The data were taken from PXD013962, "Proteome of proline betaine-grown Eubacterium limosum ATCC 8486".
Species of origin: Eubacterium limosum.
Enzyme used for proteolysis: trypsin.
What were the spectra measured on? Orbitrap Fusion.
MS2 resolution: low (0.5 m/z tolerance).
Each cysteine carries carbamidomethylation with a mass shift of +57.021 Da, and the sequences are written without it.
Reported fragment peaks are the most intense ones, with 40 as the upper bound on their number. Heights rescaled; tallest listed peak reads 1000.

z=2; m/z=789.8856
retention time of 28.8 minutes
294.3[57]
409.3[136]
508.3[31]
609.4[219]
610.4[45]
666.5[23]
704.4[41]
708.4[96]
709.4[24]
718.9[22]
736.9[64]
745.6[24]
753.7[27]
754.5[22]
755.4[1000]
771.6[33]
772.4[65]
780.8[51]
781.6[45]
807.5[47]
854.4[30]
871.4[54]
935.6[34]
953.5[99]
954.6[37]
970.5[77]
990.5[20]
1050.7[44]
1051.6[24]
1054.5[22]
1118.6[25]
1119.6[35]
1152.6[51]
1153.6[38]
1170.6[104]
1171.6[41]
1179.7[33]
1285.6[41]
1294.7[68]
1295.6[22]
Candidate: GNLDEDQVVTVDFK
Conf.: 99%
Modified residues: none | Mass error: -0.4 ppm | Share of listed intensity explained: 86% | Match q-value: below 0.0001 | From protein: Chaperone protein ClpB (clpB, A0ABT5UIP6) | Protein positions: 846-859 | Taxon: Eubacterium limosum | Neutral mass: 1577.757 Da | Residues whose order the peaks leave open: G1-N2, F13-K14
Fragment annotation:
  294.3 y(2)
  409.3 y(3)
  508.3 y(4)
  609.4 y(5)
  610.4 y(5) 13C
  704.4 y(12)(2+)
  708.4 y(6)
  709.4 y(6) 13C
  754.5 b(7)-H2O
  755.4 b(7)-NH3
  772.4 b(7)
  807.5 y(7)
  854.4 b(8)-NH3
  871.4 b(8)
  935.6 y(8)
  953.5 b(9)-NH3
  954.6 b(9)-NH3 13C
  970.5 b(9)
  1050.7 y(9)
  1051.6 y(9) 13C
  1054.5 b(10)-NH3
  1152.6 b(11)-H2O
  1170.6 b(11)
  1171.6 b(11) 13C
  1179.7 y(10)
  1285.6 b(12)
  1294.7 y(11)
  1295.6 y(11) 13C